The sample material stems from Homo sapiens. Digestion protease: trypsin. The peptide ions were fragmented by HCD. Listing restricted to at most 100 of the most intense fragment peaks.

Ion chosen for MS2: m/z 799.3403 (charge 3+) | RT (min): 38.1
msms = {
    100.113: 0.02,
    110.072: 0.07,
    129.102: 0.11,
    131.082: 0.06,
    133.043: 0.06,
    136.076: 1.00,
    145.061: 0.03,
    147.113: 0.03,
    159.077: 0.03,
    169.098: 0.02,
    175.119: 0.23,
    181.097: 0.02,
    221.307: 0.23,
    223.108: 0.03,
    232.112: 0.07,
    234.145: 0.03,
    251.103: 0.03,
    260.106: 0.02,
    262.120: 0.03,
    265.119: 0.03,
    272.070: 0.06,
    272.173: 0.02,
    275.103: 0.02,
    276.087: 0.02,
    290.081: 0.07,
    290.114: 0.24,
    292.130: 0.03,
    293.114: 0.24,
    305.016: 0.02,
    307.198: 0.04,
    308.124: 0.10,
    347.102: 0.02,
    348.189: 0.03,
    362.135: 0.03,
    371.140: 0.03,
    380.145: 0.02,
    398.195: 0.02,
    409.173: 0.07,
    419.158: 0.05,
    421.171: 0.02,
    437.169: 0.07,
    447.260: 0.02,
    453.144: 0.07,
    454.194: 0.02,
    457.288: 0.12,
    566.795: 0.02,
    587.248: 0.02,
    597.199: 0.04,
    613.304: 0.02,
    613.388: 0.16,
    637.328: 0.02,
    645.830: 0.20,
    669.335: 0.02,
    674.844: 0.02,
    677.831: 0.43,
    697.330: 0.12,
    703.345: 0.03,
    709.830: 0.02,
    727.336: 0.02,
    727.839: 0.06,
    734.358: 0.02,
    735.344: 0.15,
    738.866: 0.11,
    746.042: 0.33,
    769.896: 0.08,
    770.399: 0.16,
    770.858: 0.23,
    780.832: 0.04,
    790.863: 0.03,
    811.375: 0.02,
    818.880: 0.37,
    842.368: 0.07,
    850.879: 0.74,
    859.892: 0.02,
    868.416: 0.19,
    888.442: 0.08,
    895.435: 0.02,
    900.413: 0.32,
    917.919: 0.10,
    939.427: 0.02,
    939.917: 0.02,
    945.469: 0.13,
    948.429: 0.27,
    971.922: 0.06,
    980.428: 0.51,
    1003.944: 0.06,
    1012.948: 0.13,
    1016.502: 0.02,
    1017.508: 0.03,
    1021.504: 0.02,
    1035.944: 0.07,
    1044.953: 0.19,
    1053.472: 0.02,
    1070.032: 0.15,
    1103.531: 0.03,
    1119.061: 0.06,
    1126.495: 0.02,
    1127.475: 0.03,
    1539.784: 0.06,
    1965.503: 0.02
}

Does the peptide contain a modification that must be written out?
Yes, the following: carbamidomethylation on C5, carbamidomethylation on C7 and oxidation on M14.

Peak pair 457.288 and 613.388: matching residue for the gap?
Delta = 156.100; match: arginine (R) (residue mass 156.101).

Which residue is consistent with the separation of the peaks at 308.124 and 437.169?
A difference of 129.045 is observed; it matches glutamate (E), residue mass 129.043.

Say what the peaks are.
y1+ +R 175.119; y4+ +PGK 457.288; y5+ +R 613.388; y5++ 307.198; y12++ 677.831; y13++ +D 735.344; y14++ +A 770.858; y15++ +C(+57.02) 850.879; y16++ +V 900.413; y17++ +C(+57.02) 980.428; y18++ +E 1044.953; b2+ +GS 145.061; b3+ +Y 308.124; b4+ +E 437.169; b5+ +C(+57.02) 597.199; y12-CH4SO++ 645.830; y13-CH4SO++ 703.345; y14-CH4SO++ 738.866; y15-CH4SO++ 818.880; y15-NH3++ 842.368; y16-CH4SO++ 868.416; y17-CH4SO++ 948.429; y17-NH3++ 971.922; y18-CH4SO++ 1012.948; y18-H2O++ 1035.944; b3-H2O+ 290.114; b4-H2O+ 419.158; a4+ 409.173; internal-SY-CO 223.108; internal-C(+57.02)V-CO 232.112; internal-SY 251.103; internal-C(+57.02)V 260.106; internal-YE-CO 265.119; internal-EC(+57.02)-H2O 272.070; internal-YE-H2O 275.103; internal-EC(+57.02) 290.081; internal-YE 293.114; internal-C(+57.02)AD 347.102; internal-SYE-H2O 362.135; internal-SYE 380.145; internal-DGFT 421.171; internal-YEC(+57.02) 453.144; imm. C(cam) 133.043; imm. Y 136.076

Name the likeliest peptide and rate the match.
- GSYEC(+57.02)VC(+57.02)ADGFTSM(+15.99)SDRPGKR - 0.99

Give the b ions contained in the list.
b2, b3, b4 and b5.

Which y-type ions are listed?
y1, y4, y5, y12, y13, y14, y15, y16, y17 and y18.